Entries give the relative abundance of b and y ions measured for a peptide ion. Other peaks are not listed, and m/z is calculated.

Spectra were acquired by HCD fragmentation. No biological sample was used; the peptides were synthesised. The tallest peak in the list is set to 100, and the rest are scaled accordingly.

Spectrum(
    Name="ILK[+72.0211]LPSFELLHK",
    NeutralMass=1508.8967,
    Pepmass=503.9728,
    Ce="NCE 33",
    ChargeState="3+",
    x=[147.113,227.175,284.172,320.195,393.729,397.256,427.292,485.771,510.340,540.376,542.313,639.382,786.451,873.483,970.536,1083.620],
    y=[17.64,11.57,46.75,4.61,3.62,17.75,74.27,29.96,21.09,22.96,4.35,29.91,17.97,22.92,100.00,12.65],
    ion=["y1","b2","y2","y5 2+","y6 2+","y3","b3","y8 2+","y4","b4","y9 2+","y5","y6","y7","y8","y9"]
)

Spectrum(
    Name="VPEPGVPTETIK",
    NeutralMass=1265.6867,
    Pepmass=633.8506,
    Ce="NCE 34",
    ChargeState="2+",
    x=[147.113,197.128,260.197,326.171,344.697,361.245,471.269,480.245,490.287,579.314,584.316,591.335,688.388,777.414,787.456,844.477,941.530,1007.504,1070.573,1167.626],
    y=[7.07,21.33,3.59,15.69,0.86,3.98,35.08,5.41,1.32,5.18,7.76,0.89,70.31,3.75,3.83,11.98,100.00,1.80,12.48,4.64],
    ion=["y1","b2","y2","b3","y6 2+","y3","y9 2+","b5","y4","b6","y11 2+","y5","y6","b8","y7","y8","y9","b10","y10","y11"]
)

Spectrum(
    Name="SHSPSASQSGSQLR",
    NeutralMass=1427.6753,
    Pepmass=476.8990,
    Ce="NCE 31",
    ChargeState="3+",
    x=[175.119,208.634,225.098,280.661,288.203,312.130,327.646,416.262,496.215,503.294,559.283,560.315,567.252,571.247,627.789,647.347,654.284,775.406,782.343],
    y=[100.00,1.66,36.65,3.98,9.77,21.91,9.07,2.16,4.69,22.78,0.65,47.14,25.27,1.03,1.33,65.53,15.06,10.13,3.51],
    ion=["y1","y3 2+","b2","y5 2+","y2","b3","b7 2+","y3","b5","y4","y11 2+","y5","b6","b12 2+","b13 2+","y6","b7","y7","b8"]
)

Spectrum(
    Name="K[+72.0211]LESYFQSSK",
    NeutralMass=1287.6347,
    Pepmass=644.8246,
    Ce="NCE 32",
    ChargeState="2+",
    x=[147.113,234.145,314.207,321.177,380.187,443.250,449.235,530.282,571.772,596.304,693.345,759.367,840.414,846.399,968.472,975.442,1055.504,1088.526,1142.536],
    y=[15.72,17.66,35.60,26.68,0.88,21.94,17.58,3.03,0.57,15.55,1.90,10.08,2.15,30.37,1.10,100.00,0.63,25.90,1.20],
    ion=["y1","y2","b2","y3","y6 2+","b3","y4","b4","b9 2+","y5","b5","y6","b6","y7","b7","y8","b8","y9","b9"]
)

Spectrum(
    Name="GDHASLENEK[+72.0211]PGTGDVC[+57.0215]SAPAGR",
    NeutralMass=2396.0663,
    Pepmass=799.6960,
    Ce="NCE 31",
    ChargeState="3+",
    x=[173.056,175.119,191.079,200.619,232.140,303.178,310.115,381.152,400.230,412.680,466.716,468.184,471.267,477.202,495.227,558.299,574.262,577.260,581.268,622.788,704.821,710.310,718.330,790.845,824.353,840.379,953.396,963.910,989.447,1044.487,1090.495,1147.516,1153.512,1307.586,1408.634,1444.685,1679.751],
    y=[1.30,20.97,0.96,5.17,8.46,11.04,20.13,34.11,85.99,1.64,0.29,28.54,28.66,3.67,3.28,71.24,7.87,3.59,28.69,1.56,1.57,63.87,1.05,12.42,36.45,4.33,96.68,5.87,34.52,1.74,0.34,14.50,100.00,3.58,0.51,1.45,0.69],
    ion=["b2","y1","b4 2+","y4 2+","y2","y3","b3","b4","y4","b8 2+","y9 2+","b5","y5","b9 2+","y10 2+","y6","y12 2+","b10 2+","b6","y13 2+","b13 2+","b7","y7","b15 2+","b8","b16 2+","b9","b18 2+","y10","y20 2+","y11","y12","b10","b12","b13","y14","b16"]
)

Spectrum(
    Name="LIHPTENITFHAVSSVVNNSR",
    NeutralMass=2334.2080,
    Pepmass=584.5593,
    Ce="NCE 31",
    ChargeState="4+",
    x=[175.119,182.621,227.175,245.622,262.151,295.156,364.234,376.194,403.214,459.756,490.237,562.335,589.305,652.343,687.862,688.374,691.377,709.363,737.396,780.912,805.420,824.428,862.438,887.448,918.504,923.497,961.506,986.498,1019.552,1032.543,1111.569,1166.620,1303.679],
    y=[22.20,0.78,5.50,5.40,7.58,4.42,45.34,24.41,5.90,0.88,100.00,3.04,54.59,22.40,23.27,26.00,3.86,1.88,19.19,5.47,8.86,5.37,4.79,1.18,2.13,2.26,1.39,0.87,1.70,1.02,5.37,6.68,1.04],
    ion=["y1","b3 2+","b2","y4 2+","y2","y5 2+","b3","y3","b7 2+","b8 2+","y4","b5","y5","b11 2+","b12 2+","y6","b6","y13 2+","b13 2+","b14 2+","b7","b15 2+","y8","y16 2+","b8","b17 2+","y9","y18 2+","b9","y10","y20 2+","b10","b11"]
)

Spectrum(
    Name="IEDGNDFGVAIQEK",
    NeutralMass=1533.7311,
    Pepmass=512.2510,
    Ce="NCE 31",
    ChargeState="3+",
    x=[147.113,202.611,243.134,259.153,276.155,294.671,344.205,358.161,404.214,446.250,517.298,529.225,588.335,644.252,646.810,687.404,711.331,744.425,791.321,848.342,891.493,1006.520,1018.448],
    y=[12.22,0.45,24.43,6.65,21.64,7.09,5.80,5.02,37.84,0.41,40.14,11.90,100.00,47.68,0.96,14.56,0.93,64.84,3.75,12.46,2.60,0.79,1.95],
    ion=["y1","y3 2+","b2","y4 2+","y2","y5 2+","y6 2+","b3","y3","y8 2+","y4","b5","y5","b6","y12 2+","y6","y13 2+","y7","b7","b8","y8","y9","b10"]
)

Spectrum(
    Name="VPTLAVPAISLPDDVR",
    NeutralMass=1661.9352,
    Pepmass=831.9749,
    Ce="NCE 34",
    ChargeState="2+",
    x=[175.119,197.128,274.187,298.176,389.214,411.260,482.297,541.796,581.366,601.294,683.390,714.378,801.410,914.494,985.531,1082.584,1181.652,1252.690,1365.774,1466.821],
    y=[6.63,6.82,40.01,7.56,7.17,6.84,31.79,0.77,5.44,5.79,1.10,2.17,6.57,4.08,3.49,100.00,12.56,11.38,3.23,4.72],
    ion=["y1","b2","y2","b3","y3","b4","b5","y10 2+","b6","y5","y13 2+","y6","y7","y8","y9","y10","y11","y12","y13","y14"]
)

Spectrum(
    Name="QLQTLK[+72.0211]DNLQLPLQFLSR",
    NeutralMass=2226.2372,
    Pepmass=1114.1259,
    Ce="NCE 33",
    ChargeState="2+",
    x=[175.119,242.150,262.151,370.208,375.235,471.256,522.303,650.362,763.446,789.448,860.499,899.483,973.583,1101.641,1126.610,1214.726,1328.769,1443.795,1643.911,1756.996,1858.043,1986.102],
    y=[9.93,12.93,11.67,13.98,9.40,6.14,15.17,10.14,2.40,2.47,100.00,1.51,28.15,29.13,2.39,12.57,26.42,38.16,28.76,9.17,8.62,1.49],
    ion=["y1","b2","y2","b3","y3","b4","y4","y5","y6","b13 2+","y7","b7","y8","y9","b9","y10","y11","y12","y13","y14","y15","y16"]
)

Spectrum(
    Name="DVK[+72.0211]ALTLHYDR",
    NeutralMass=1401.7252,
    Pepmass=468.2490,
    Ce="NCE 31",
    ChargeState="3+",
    x=[175.119,215.103,290.146,295.638,352.180,402.704,415.219,453.209,486.256,494.764,590.268,594.822,599.340,700.388,703.352,804.400,917.484,988.521],
    y=[100.00,29.83,12.89,17.13,49.80,28.74,30.93,48.14,24.23,42.50,56.15,33.76,12.96,5.72,44.38,52.39,33.84,15.34],
    ion=["y1","b2","y2","y4 2+","y5 2+","y6 2+","b3","y3","b4","y8 2+","y4","y9 2+","b5","b6","y5","y6","y7","y8"]
)

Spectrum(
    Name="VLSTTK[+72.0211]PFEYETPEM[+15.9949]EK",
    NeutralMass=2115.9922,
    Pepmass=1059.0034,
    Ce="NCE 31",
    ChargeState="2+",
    x=[147.113,213.160,300.192,401.239,423.191,502.287,552.233,649.286,702.403,708.305,750.334,808.363,879.376,985.951,1042.440,1075.567,1171.482,1238.630,1318.551,1367.673,1415.604,1615.720,1716.767,1817.815],
    y=[4.39,14.11,7.27,6.35,4.47,6.37,4.87,44.48,17.05,2.51,16.33,19.02,4.95,0.83,22.96,2.19,5.42,0.41,1.81,0.54,100.00,2.53,3.33,2.16],
    ion=["y1","b2","b3","b4","y3","b5","y4","y5","b6","y11 2+","y6","y12 2+","y7","b16 2+","y8","b9","y9","b10","y10","b11","y11","y12","y13","y14"]
)

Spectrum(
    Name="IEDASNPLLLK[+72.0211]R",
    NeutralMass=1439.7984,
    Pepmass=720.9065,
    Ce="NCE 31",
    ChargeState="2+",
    x=[175.119,243.134,358.161,375.235,406.274,429.198,463.295,488.319,516.230,601.403,714.487,727.326,811.540,840.410,925.583,953.494,1012.615,1066.578,1083.652,1198.679,1266.694,1327.722],
    y=[32.81,31.67,26.90,17.52,8.40,5.39,0.95,23.91,2.05,20.23,5.23,1.35,100.00,1.23,26.76,1.52,35.06,0.35,11.25,41.28,0.75,9.67],
    ion=["y1","b2","b3","y2","y6 2+","b4","y7 2+","y3","b5","y4","y5","b7","y6","b8","y7","b9","y8","b10","y9","y10","b11","y11"]
)

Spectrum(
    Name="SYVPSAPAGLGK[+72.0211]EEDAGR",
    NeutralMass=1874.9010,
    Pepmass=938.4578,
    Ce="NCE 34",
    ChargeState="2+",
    x=[175.119,251.103,303.178,350.171,636.315,671.833,676.290,933.427,1103.533,1271.623,1526.745],
    y=[100.00,77.64,37.62,10.47,25.66,12.93,10.64,30.66,14.18,73.49,16.55],
    ion=["y1","b2","y3","b3","y12 2+","y13 2+","y6","y8","y10","y12","y15"]
)